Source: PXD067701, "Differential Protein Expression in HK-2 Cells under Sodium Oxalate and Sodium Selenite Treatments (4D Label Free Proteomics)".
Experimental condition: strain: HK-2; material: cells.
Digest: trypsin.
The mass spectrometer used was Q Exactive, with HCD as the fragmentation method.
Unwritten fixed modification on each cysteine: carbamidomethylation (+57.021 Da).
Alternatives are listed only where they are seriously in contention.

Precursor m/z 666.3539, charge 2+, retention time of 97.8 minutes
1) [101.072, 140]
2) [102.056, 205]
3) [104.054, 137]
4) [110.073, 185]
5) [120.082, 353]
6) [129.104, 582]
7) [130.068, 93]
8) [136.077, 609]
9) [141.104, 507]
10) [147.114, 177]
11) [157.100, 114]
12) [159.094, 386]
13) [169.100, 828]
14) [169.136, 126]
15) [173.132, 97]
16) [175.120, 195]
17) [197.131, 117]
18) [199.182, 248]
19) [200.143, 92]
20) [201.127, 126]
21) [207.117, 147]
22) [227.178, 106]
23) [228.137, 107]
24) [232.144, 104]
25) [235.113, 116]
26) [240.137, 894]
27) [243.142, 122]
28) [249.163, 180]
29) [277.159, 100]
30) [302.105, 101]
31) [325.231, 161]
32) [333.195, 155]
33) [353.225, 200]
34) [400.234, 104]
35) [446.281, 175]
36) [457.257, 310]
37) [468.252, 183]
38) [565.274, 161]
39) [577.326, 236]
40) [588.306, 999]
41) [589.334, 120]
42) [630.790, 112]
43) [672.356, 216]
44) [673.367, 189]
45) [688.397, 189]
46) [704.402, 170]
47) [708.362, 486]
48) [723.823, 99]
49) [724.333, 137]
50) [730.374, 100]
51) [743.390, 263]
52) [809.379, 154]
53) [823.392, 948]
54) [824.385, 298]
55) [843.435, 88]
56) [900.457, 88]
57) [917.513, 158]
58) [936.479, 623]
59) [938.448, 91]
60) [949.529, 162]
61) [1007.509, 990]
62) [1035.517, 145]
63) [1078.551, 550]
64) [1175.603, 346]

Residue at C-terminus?
It is arginine (R).

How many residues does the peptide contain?
A total of 13 residues.

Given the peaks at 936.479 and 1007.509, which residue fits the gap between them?
The match is alanine (A): gap 71.030, residue mass 71.037.

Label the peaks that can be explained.
y1 +R: 175.120
y2 +G: 232.144
y3 +T: 333.195
y4 +L: 446.281
y5 +M: 577.326
y6 +M: 708.362
y7 +D: 823.392
y8 +L: 936.479
y9 +A: 1007.509
y10 +A: 1078.551
y11 +P: 1175.603
y11^2: 588.306
b2 +GV: 157.100
a2: 129.104
internal PAA: 240.137
internal PAAL: 353.225
internal PAALD: 468.252
imm M: 104.054

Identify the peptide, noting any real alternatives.
GVPAALDMMLTGR
Assignment confidence: near certain

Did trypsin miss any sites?
None.

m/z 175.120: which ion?
The signal at m/z 175.120 is annotated y1: the last residue (R), charge 1+.